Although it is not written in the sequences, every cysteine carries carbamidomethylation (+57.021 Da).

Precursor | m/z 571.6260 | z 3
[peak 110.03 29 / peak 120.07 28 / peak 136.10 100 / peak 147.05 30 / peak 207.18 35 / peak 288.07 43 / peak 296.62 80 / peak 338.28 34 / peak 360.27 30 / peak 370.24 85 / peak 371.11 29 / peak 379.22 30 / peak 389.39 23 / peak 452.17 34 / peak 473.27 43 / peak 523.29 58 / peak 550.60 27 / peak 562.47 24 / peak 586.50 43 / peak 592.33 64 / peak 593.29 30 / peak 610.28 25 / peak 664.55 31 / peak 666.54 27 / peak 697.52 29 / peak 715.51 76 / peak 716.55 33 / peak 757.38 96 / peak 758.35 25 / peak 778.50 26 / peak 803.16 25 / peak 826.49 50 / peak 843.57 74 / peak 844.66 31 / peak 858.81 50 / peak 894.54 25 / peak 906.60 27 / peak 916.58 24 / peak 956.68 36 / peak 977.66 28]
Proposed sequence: HAENASM(+15.99)LQELLNVK (near certain)
Precursor mass error: -0.1 ppm | Intensity explained: 54% | Protein match: Uncharacterized protein (TGME49_274120, S8GJQ7) | Protein's organism: Toxoplasma gondii | Order not fixed by the main ion series: H1-E3, N13-V14
Fragment matches:
147.05  y1
360.27  y3
473.27  y4
586.50  y5
715.51  y6
843.57  y7
956.68  y8
338.28  b3
452.17  b4
523.29  b5
610.28  b6
757.38  b7
379.22  b7^2
697.52  y6-H2O
592.33  b6-H2O
370.24  b7-H2O^2
716.55  y6 13C
758.35  b7 13C
844.66  y7 13C

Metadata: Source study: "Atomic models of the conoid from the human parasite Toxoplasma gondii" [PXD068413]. This one is from Toxoplasma gondii. Enzymatic digestion was performed using trypsin. The instrument used was Orbitrap Eclipse. Fragments were measured at unit resolution, so match them within 0.5 m/z.